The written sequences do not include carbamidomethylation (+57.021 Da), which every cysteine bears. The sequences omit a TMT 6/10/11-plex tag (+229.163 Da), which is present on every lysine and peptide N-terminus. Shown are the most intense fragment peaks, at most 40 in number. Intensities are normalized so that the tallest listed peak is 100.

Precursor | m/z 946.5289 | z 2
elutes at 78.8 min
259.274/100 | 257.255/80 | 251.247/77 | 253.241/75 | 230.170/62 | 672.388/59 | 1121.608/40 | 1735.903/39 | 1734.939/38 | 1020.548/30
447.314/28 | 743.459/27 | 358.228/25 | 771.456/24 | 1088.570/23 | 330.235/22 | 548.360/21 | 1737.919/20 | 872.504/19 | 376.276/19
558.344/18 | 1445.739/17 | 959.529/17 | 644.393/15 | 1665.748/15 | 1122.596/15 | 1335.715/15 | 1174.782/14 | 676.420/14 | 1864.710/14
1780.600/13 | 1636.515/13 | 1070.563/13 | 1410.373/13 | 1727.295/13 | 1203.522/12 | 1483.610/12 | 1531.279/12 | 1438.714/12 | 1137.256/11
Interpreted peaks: 376.276 = y1 +K, 447.314 = y2 +A, 548.360 = y3 +T, 676.420 = y4 +Q, 1020.548 = y7 +SEQ, 1121.608 = y8 +T, 358.228 = b1 +Q, 558.344 = b3 +SL, 672.388 = b4 +N, 771.456 = b5 +V, 872.504 = b6 +T, 959.529 = b7 +S, 1088.570 = b8 +E, 1445.739 = b11 +QQT, 1070.563 = b8-H2O, 330.235 = a1, 644.393 = a4, 743.459 = a5, 230.170 = whole tag
Leading candidate: QSLNVTSEQQTAK (very strong, 99%)
Modified residues: only the fixed ones
Molecular formula: C74[13C]8H140N20[15N]2O28
Calculated mass: 1891.0417 Da
Precursor error: +0.8 ppm
Matched intensity: 45%
Backbone bonds with an ion: 11 of 12
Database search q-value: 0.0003
From protein: F-actin-capping protein subunit alpha (MGAL_10B035843, A0A8B6DYJ0)
Protein positions: 205-217
Species: Mytilus galloprovincialis

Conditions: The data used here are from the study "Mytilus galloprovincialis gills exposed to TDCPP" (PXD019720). Taxonomy: Mytilus galloprovincialis. Experimental condition: run type: fraction series; material: gills; mixed conditions: control, solvent control (acetone) and TDCPP 10 µg/L at 7 and 28 days; extract: high pH reversed-phase peptide fraction; fraction: fraction 4. For digestion, trypsin was used. MS instrument: LTQ Orbitrap Elite.